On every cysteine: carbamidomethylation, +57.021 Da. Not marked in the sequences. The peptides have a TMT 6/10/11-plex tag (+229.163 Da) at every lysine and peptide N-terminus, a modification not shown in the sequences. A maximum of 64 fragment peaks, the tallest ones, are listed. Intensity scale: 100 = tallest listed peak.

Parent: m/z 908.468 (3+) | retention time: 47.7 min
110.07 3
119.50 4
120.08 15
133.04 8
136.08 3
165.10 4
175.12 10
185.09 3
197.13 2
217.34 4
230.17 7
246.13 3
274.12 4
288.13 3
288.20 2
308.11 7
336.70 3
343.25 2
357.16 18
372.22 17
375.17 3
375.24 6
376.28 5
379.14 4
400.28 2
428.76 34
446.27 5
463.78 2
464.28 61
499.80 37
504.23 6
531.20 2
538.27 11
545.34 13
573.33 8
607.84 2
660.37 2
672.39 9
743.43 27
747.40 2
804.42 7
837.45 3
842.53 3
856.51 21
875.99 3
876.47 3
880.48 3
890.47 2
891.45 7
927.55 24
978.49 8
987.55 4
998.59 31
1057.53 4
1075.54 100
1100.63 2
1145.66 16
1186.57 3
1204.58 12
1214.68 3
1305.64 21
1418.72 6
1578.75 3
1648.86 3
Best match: VASGQALAAFCLTEPSSGSDVASIR
Est. probability: 99%
Modified residues: only the fixed ones | Molecular formula: C113[13C]4H192N31[15N]O40S | Calculated mass: 2722.3799 Da | Share of listed intensity explained: 66% | Bond coverage: 21 of 24 | Source protein: Very long-chain specific acyl-CoA dehydrogenase, mitochondrial (Acadvl, P45953) | Location: 205-229
Annotated peaks:
m/z 120.08: imm(F)
m/z 133.04: imm(C(cam))
m/z 175.12: y1
m/z 185.09: PS internal
m/z 230.17: cleaved tag
m/z 246.13: CL-CO internal
m/z 274.12: CL internal
m/z 288.20: y2
m/z 308.11: FC internal
m/z 357.16: CLT-H2O internal
m/z 375.17: CLT internal
m/z 375.24: y3
m/z 379.14: AFC internal
m/z 400.28: b2
m/z 446.27: y4
m/z 531.20: PSSGSD internal
m/z 538.27: y11²⁺
m/z 545.34: y5
m/z 660.37: y6
m/z 672.39: b5
m/z 743.43: b6
m/z 747.40: y7
m/z 804.42: y8
m/z 856.51: b7
m/z 891.45: y9
m/z 927.55: b8
m/z 978.49: y10
m/z 998.59: b9
m/z 1057.53: y11-H2O
m/z 1075.54: y11
m/z 1145.66: b10
m/z 1186.57: y12-H2O
m/z 1204.58: y12
m/z 1305.64: y13
m/z 1418.72: y14
m/z 1578.75: y15
m/z 1648.86: b14

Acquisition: Biological source: Rattus norvegicus. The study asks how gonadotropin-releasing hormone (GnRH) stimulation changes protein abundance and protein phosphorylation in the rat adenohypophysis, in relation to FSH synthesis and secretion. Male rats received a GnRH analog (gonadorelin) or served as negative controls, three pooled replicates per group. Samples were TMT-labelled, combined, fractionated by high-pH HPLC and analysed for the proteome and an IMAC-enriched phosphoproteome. Conditions of this sample: material: adenohypophysis; multiplexed conditions: negative control and GnRH (gonadorelin) treated. Protease: trypsin. Measured on Q Exactive HF (HCD).